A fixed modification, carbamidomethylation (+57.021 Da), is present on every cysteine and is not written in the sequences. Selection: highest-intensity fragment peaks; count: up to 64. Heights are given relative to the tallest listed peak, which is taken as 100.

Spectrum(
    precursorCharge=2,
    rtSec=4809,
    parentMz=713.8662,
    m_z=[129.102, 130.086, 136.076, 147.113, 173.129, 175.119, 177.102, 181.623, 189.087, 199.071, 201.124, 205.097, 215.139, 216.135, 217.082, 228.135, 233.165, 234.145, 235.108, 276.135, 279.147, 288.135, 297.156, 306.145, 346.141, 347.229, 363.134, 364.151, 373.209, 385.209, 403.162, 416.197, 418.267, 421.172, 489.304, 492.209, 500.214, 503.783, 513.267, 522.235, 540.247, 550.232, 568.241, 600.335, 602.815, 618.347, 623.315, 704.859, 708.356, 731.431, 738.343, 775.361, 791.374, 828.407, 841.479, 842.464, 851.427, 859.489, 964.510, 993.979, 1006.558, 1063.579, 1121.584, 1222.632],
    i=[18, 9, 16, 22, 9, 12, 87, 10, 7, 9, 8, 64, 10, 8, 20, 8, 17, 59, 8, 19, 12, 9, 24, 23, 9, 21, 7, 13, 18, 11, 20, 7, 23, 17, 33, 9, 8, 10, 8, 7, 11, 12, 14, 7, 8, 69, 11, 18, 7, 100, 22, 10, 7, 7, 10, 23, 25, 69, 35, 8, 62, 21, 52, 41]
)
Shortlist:
#1 GFTDFQIEAAISK (0.99)
Modified residues: none
Formula: C65H99N15O21
Calculated mass: 1425.7140 Da
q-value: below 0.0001
Organism: Cricetulus griseus
Residues the ladder does not order: G1-F2
What each peak is: y1-H2O at 129.102, y1-NH3 at 130.086, y1 at 147.113, internal IS-CO at 173.129, a2 at 177.102, internal TD-CO at 189.087, internal TD-H2O at 199.071, internal IS at 201.124, b2 at 205.097, y2-H2O at 216.135, internal TD at 217.082, y2 at 234.145, internal FQ at 276.135, b3-H2O at 288.135, b3 at 306.145, internal FTD-H2O at 346.141, y3 at 347.229, internal FTD at 364.151, internal IEAA at 385.209, b4-H2O at 403.162, y4 at 418.267, b4 at 421.172, y5 at 489.304, internal TDFQ at 492.209, y9^2 at 503.783, a5 at 540.247, b5-H2O at 550.232, b5 at 568.241, y6-H2O at 600.335, y11-H2O^2 at 602.815, y6 at 618.347, precursor-H2O^2 at 704.859, y7 at 731.431, b7-H2O at 791.374, y8-H2O at 841.479, y8-NH3 at 842.464, y8 at 859.489, y9 at 1006.558, y10 at 1121.584, y11 at 1222.632

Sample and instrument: The sample is from Cricetulus griseus. For digestion, trypsin was used. Fragmentation by HCD; spectra measured on Orbitrap Eclipse.